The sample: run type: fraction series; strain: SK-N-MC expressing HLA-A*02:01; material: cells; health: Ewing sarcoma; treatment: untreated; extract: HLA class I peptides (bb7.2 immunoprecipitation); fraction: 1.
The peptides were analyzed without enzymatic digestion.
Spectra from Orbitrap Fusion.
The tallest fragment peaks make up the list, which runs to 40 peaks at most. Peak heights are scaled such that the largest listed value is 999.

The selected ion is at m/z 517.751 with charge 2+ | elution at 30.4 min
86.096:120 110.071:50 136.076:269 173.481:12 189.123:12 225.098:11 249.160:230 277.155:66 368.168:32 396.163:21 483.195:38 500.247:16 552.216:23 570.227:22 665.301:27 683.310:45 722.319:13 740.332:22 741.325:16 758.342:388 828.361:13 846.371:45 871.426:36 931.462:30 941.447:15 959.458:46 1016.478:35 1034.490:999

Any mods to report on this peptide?
No, there is none to report.

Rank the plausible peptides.
  YIGSNHSSLG 99%

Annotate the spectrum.
86.096 (imm L/I), 110.071 (imm H), 136.076 (imm Y), 189.123 (y2), 225.098 (int HS), 249.160 (a2), 277.155 (b2), 396.163 (int GSNH), 500.247 (y5), 683.310 (y7-H2O), 740.332 (y8-H2O), 741.325 (b7-H2O), 758.342 (y8), 828.361 (b8-H2O), 846.371 (b8), 871.426 (y9), 931.462 (a9), 941.447 (b9-H2O), 959.458 (b9), 1034.490 (precursor)

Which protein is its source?
Coxsackievirus and adenovirus receptor (CXADR, P78310), residues 294 to 303.

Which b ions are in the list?
b2, b8 and b9.

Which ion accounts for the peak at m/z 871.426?
You are looking at y9 at m/z 871.426, which corresponds to the last 9 residues (IGSNHSSLG), charge 1+.

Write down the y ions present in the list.
y2, y5, y8 and y9.